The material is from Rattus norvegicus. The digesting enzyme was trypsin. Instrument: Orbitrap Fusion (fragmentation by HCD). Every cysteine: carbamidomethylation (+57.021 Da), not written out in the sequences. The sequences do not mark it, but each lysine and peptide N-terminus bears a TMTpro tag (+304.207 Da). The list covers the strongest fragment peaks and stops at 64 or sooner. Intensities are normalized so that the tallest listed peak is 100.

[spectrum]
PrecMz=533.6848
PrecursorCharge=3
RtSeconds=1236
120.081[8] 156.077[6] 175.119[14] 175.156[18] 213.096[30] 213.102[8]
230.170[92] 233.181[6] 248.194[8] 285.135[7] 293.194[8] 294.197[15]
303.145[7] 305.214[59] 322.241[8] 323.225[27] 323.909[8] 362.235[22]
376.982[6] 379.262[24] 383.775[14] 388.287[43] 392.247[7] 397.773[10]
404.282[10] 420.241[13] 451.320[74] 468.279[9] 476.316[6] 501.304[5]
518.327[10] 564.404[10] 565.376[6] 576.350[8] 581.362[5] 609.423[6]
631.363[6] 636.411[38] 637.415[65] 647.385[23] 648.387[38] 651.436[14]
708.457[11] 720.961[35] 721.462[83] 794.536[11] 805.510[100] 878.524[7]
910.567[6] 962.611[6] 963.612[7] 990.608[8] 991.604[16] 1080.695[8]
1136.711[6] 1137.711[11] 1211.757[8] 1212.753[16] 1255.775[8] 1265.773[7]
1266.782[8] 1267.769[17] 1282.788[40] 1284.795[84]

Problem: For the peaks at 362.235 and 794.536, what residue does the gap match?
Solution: It works out to 432.301, which fits lysine (K) with a TMTpro tag (residue mass 432.302).

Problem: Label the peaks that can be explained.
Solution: 305.214 = whole tag, 362.235 = b_1, 397.773 = b_2(2+), 451.320 = y_1, 518.327 = b_5(2+), 564.404 = y_2, 651.436 = y_3, 708.457 = y_4, 794.536 = b_2, 805.510 = y_5

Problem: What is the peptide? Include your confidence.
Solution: GKPGSIK (99%)

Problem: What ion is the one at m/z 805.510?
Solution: The ion y_5 gives the peak at m/z 805.510; it corresponds to the last 5 residues (PGSIK), charge 1+.

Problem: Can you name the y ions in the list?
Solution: y1, y2, y3, y4 and y5.